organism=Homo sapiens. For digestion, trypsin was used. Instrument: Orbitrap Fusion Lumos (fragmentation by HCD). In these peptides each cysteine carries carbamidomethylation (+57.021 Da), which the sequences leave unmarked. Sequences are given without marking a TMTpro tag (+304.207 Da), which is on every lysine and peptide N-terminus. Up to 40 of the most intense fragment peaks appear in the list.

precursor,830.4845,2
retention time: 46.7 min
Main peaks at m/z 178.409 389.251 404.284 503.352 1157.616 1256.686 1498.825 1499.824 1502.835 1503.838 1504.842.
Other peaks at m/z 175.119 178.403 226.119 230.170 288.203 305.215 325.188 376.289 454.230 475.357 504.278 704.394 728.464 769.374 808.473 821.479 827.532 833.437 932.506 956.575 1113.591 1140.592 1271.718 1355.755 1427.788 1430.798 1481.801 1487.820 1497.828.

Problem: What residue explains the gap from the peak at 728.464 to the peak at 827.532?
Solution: Observed difference: 99.068. Matching residue: valine (V). Residue mass: 99.068.

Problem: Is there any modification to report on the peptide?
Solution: No.

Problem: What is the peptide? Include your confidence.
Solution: VVPQVETVDTLR (confidence 99%)

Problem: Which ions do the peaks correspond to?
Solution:
* 175.119 = y1
* 288.203 = y2
* 389.251 = y3
* 504.278 = y4
* 704.394 = y6
* 833.437 = y7
* 932.506 = y8
* 1157.616 = y10
* 1256.686 = y11
* 404.284 = b1
* 503.352 = b2
* 728.464 = b4
* 827.532 = b5
* 956.575 = b6
* 1271.718 = b9
* 1140.592 = y10-NH3
* 376.289 = a1
* 475.357 = a2
* 821.479 = parent-H2O++
* 226.119 = PQ internal
* 325.188 = VPQ internal
* 454.230 = PQVE internal
* 305.215 = intact tag

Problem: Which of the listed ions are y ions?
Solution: y1, y2, y3, y4, y6, y7, y8, y10 and y11.

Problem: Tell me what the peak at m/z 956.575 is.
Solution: The ion b6 accounts for m/z 956.575: the first 6 residues (VVPQVE), charge 1+.

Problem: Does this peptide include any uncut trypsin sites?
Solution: Zero missed sites.

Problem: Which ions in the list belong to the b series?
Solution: b1, b2, b4, b5, b6 and b9.